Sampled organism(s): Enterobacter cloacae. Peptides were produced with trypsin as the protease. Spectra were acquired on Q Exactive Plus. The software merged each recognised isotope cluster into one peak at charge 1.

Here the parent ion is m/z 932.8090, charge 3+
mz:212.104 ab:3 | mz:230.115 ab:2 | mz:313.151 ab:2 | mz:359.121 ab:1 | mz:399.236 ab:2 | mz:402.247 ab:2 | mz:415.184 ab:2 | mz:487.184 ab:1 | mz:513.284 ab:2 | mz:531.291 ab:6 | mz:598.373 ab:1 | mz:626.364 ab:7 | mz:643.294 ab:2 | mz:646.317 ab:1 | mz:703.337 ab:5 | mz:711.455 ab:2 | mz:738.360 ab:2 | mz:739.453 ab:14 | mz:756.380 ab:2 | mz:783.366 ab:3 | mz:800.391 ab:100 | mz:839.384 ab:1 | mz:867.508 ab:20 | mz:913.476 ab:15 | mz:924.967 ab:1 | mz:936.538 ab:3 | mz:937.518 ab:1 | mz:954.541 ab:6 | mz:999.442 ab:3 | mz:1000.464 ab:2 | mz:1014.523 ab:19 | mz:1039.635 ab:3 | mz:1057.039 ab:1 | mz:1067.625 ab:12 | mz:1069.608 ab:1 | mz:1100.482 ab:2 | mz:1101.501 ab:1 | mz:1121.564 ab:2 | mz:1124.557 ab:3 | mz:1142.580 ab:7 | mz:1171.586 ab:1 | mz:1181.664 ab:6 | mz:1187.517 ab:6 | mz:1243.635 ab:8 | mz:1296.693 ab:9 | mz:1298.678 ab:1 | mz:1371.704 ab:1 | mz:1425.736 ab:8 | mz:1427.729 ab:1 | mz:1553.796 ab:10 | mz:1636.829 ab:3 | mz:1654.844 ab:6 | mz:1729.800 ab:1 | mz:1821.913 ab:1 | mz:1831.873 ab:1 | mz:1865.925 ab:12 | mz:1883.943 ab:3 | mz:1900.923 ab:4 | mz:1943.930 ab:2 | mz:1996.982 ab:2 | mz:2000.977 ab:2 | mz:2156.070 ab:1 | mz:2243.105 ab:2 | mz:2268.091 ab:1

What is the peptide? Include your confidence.
RLENLLQSINDEQTQTLPGDELNR
Certainty: very high

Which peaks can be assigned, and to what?
800.391 (y(7)+), 867.508 (b(7)+), 1014.523 (y(9)+), 913.476 (y(8)+), 739.453 (b(6)+), 1067.625 (b(9)+), 1865.925 (b(16)-H2O+), 1553.796 (b(13)+), 1296.693 (b(11)+), 1425.736 (b(12)+), 1243.635 (y(11)+), 626.364 (b(5)+), 1142.580 (y(10)+), 531.291 (y(4)+), 954.541 (b(8)+), 1654.844 (b(14)+), 1181.664 (b(10)+), 703.337 (y(6)+), 1039.635 (a(9)+), 783.366 (y(7)-NH3+), 1636.829 (b(14)-H2O+), 1883.943 (b(16)+), 212.104 (internal QT-H2O), 402.247 (y(3)+), 415.184 (internal GDEL), 513.284 (b(4)+), 230.115 (internal QT), 711.455 (a(6)+), 399.236 (b(3)+), 359.121 (internal NDE), 1729.800 (y(15)+), 646.317 (y(5)+), 937.518 (b(8)-NH3+)